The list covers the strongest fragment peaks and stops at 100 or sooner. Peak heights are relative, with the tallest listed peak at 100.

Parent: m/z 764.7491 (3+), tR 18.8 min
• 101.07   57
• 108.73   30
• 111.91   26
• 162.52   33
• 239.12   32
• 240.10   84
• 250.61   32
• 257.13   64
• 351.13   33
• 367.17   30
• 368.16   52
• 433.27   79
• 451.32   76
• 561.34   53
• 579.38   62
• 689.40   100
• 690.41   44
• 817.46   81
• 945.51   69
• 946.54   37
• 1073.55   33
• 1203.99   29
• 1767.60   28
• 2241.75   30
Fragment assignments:
451.32,y1
579.38,y2
433.27,b1
561.34,b2
689.40,b3
817.46,b4
945.51,b5
1073.55,b6
690.41,y3-NH3
946.54,y5-NH3
257.13,internal-QQ
101.07,imm. Q
Suggested sequence: [TMTpro]-QQQQQQQQQQQQK[TMTpro] - near certain
Modified residues: a TMTpro tag on the N-terminus and a TMTpro tag on K13
Formula: C82[13C]14H160N28[15N]4O32
Precursor error: +1.2 ppm
Intensity explained: 63%
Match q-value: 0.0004
Source protein: DENN domain-containing protein 4B (Dennd4b, Q3U1Y4)
Protein positions: 896-908
Measured neutral mass: 2291.225 Da

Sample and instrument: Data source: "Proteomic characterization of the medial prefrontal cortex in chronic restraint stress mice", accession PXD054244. Organism(s): Mus musculus. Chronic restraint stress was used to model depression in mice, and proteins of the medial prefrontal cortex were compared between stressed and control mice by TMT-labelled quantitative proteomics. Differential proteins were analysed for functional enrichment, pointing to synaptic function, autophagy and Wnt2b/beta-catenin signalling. Recorded for this sample: material: medial prefrontal cortex. Proteins were subjected to digestion with trypsin. Mass spectrometer used: Orbitrap Fusion Lumos.